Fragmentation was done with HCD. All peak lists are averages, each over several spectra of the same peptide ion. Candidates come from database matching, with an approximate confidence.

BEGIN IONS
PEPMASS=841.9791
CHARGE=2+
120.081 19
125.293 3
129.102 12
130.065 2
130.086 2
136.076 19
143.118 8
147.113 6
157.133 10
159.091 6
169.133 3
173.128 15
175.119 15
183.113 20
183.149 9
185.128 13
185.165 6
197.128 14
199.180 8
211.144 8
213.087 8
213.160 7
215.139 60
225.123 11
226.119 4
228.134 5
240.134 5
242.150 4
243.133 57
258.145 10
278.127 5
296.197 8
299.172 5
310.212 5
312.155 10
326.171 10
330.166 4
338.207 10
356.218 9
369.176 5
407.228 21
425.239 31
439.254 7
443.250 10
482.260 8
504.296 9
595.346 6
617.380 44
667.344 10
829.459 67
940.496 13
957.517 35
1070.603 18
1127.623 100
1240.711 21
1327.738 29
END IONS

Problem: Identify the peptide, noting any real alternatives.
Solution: ELLSIGIQPDILICR (near certain, 99%)

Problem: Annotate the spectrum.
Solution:
175.119,y(1)
213.087,int PD
215.139,a(2)
225.123,b(2)-H2O
226.119,int QP
240.134,int SIG-H2O
242.150,int IQ
243.133,b(2)
258.145,int SIG
278.127,y(2)
299.172,int GIQ
326.171,int PDI
338.207,b(3)-H2O
356.218,b(3)
425.239,b(4)-H2O
439.254,int PDIL
443.250,b(4)
504.296,y(4)
595.346,b(6)-H2O
617.380,y(5)
829.459,y(7)
940.496,y(8)-NH3
957.517,y(8)
1070.603,y(9)
1127.623,y(10)
1240.711,y(11)
1327.738,y(12)

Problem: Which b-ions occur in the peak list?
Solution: b2, b3 and b4.

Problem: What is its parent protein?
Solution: CTP synthase (pyrG, P0A7E5), residues 197 to 211.

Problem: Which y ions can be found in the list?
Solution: y1, y2, y4, y5, y7, y8, y9, y10, y11 and y12.

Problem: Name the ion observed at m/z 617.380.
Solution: The peak at m/z 617.380 is the ion y(5), which here means the last 5 residues (ILICR), charge 1+.